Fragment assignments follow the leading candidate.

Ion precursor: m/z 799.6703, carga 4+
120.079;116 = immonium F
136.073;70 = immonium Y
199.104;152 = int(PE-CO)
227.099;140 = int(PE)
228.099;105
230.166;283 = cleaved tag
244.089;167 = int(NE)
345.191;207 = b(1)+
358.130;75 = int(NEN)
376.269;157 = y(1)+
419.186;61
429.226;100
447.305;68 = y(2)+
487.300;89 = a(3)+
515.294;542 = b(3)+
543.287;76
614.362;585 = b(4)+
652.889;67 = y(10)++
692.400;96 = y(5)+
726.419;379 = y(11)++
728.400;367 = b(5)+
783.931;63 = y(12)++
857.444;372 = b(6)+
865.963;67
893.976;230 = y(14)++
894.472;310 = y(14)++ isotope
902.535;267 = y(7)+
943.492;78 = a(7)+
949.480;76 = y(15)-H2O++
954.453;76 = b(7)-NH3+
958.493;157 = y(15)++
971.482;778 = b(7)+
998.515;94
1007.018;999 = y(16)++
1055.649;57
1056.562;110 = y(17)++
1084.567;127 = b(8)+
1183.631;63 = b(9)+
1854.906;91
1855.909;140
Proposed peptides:
* [TMT6plex]-N[Deamidated]GIVNENIVPEGYDFVFRPISASAK[TMT6plex] (0.99)
Mods: a TMT 6/10/11-plex tag on the N-terminus, deamidation on N1 and a TMT 6/10/11-plex tag on K25 | Backbone bonds with an ion: 17 of 24 | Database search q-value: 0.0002 | Protein's organism: Mus musculus | Residues the ladder does not order: G2-I3, G12-Y13, V16-R18, P19-I20, S21-S23

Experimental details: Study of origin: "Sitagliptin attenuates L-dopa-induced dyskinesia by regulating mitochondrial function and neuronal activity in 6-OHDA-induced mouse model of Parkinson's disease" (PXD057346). Taxonomy: Mus musculus. Sample conditions: run type: fraction series; material: striatum; mixed conditions: vehicle + L-dopa and sitagliptin + L-dopa; fraction: fraction 07. The digest was prepared with trypsin. Recorded with HCD fragmentation (instrument: Orbitrap Exploris 240).